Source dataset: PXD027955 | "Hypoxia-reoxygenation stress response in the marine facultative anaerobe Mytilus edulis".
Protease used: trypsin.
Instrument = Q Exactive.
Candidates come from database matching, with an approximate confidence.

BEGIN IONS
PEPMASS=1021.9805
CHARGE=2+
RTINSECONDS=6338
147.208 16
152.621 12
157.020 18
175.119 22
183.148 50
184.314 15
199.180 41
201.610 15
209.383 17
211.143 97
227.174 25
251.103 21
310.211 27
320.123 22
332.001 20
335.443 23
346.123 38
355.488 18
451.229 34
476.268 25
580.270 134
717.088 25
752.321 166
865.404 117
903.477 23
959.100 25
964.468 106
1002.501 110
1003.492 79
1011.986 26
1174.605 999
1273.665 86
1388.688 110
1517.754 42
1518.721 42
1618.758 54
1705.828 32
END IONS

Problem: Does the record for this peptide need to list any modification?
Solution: No reportable modification.

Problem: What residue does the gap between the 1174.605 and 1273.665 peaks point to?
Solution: A gap of 99.060 fits valine (V), residue mass 99.068.

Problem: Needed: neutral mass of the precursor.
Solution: 2041.946 Da, calculated as (m/z − 1.00728) × 2.

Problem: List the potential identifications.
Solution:
  YSSSTEDVPIVIGDEEFR - 99%

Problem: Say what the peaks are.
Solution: 175.119 [y(1)]; 451.229 [y(3)]; 580.270 [y(4)]; 752.321 [y(6)]; 865.404 [y(7)]; 964.468 [y(8)]; 1174.605 [y(10)]; 1273.665 [y(11)]; 1388.688 [y(12)]; 1517.754 [y(13)]; 1705.828 [y(15)]; 251.103 [b(2)]; 320.123 [b(3)-H2O]; 183.148 [int(PI-CO)]; 211.143 [int(PI)]; 310.211 [int(VPI)]; 346.123 [int(TED)]

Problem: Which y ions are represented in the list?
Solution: y1, y3, y4, y6, y7, y8, y10, y11, y12, y13 and y15.

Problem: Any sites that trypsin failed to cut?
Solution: None.